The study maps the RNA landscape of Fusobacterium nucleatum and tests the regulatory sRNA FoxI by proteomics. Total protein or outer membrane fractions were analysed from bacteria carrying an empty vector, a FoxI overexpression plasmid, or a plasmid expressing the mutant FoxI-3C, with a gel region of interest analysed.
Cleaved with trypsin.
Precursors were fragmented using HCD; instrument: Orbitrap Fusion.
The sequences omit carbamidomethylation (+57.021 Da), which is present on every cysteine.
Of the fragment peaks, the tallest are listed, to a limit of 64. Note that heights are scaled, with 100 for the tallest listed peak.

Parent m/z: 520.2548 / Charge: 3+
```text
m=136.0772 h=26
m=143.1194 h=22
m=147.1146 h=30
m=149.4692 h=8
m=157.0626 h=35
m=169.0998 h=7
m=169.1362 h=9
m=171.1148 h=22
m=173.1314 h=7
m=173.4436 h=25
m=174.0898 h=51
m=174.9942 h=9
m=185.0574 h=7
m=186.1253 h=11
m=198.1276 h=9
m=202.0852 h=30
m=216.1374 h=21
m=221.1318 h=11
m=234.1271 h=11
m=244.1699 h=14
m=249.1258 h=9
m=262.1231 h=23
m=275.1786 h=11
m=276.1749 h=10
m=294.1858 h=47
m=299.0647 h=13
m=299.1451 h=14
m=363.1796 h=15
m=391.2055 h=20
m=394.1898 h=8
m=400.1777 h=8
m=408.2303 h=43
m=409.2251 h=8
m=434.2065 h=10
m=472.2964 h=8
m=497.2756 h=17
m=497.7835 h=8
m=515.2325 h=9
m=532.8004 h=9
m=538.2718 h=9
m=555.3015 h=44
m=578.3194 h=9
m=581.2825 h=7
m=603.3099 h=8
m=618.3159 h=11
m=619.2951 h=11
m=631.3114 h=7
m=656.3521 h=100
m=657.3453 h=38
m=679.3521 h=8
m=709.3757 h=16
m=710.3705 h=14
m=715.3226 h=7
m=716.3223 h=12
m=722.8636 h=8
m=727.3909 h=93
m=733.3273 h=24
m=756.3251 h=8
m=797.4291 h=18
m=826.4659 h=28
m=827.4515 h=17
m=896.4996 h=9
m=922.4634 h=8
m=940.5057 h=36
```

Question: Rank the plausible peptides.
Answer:
1. NSSDSKNVATFNFK: confident, 99%

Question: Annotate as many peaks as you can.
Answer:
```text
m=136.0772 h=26 [none]
m=143.1194 h=22 [int. VA-CO]
m=147.1146 h=30 [y_1]
m=149.4692 h=8 [none]
m=157.0626 h=35 [none]
m=169.0998 h=7 [none]
m=169.1362 h=9 [none]
m=171.1148 h=22 [int. VA]
m=173.1314 h=7 [none]
m=173.4436 h=25 [none]
m=174.0898 h=51 [a_2]
m=174.9942 h=9 [none]
m=185.0574 h=7 [b_2-NH3]
m=186.1253 h=11 [none]
m=198.1276 h=9 [int. SK-H2O]
m=202.0852 h=30 [b_2]
m=216.1374 h=21 [int. SK]
m=221.1318 h=11 [int. TF-CO]
m=234.1271 h=11 [int. FN-CO]
m=244.1699 h=14 [none]
m=249.1258 h=9 [int. TF]
m=262.1231 h=23 [int. FN]
m=275.1786 h=11 [none]
m=276.1749 h=10 [y_2-H2O]
m=294.1858 h=47 [y_2]
m=299.0647 h=13 [none]
m=299.1451 h=14 [none]
m=363.1796 h=15 [none]
m=391.2055 h=20 [y_3-NH3]
m=394.1898 h=8 [none]
m=400.1777 h=8 [none]
m=408.2303 h=43 [y_3]
m=409.2251 h=8 [none]
m=434.2065 h=10 [none]
m=472.2964 h=8 [none]
m=497.2756 h=17 [none]
m=497.7835 h=8 [none]
m=515.2325 h=9 [none]
m=532.8004 h=9 [none]
m=538.2718 h=9 [y_4-NH3]
m=555.3015 h=44 [y_4]
m=578.3194 h=9 [y_10++]
m=581.2825 h=7 [none]
m=603.3099 h=8 [none]
m=618.3159 h=11 [none]
m=619.2951 h=11 [none]
m=631.3114 h=7 [none]
m=656.3521 h=100 [y_5]
m=657.3453 h=38 [none]
m=679.3521 h=8 [y_12++]
m=709.3757 h=16 [y_6-H2O]
m=710.3705 h=14 [y_6-NH3]
m=715.3226 h=7 [none]
m=716.3223 h=12 [none]
m=722.8636 h=8 [y_13++]
m=727.3909 h=93 [y_6]
m=733.3273 h=24 [b_7]
m=756.3251 h=8 [none]
m=797.4291 h=18 [none]
m=826.4659 h=28 [y_7]
m=827.4515 h=17 [none]
m=896.4996 h=9 [none]
m=922.4634 h=8 [none]
m=940.5057 h=36 [y_8]
```

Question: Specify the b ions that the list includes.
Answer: b2 and b7.

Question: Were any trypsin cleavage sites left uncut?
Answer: After K6; 1 in total.

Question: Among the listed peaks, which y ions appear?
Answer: y1, y2, y3, y4, y5, y6, y7, y8, y10, y12 and y13.

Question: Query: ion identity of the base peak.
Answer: Peak m/z 656.3521 -> y_5: the last 5 residues (TFNFK), charge 1+.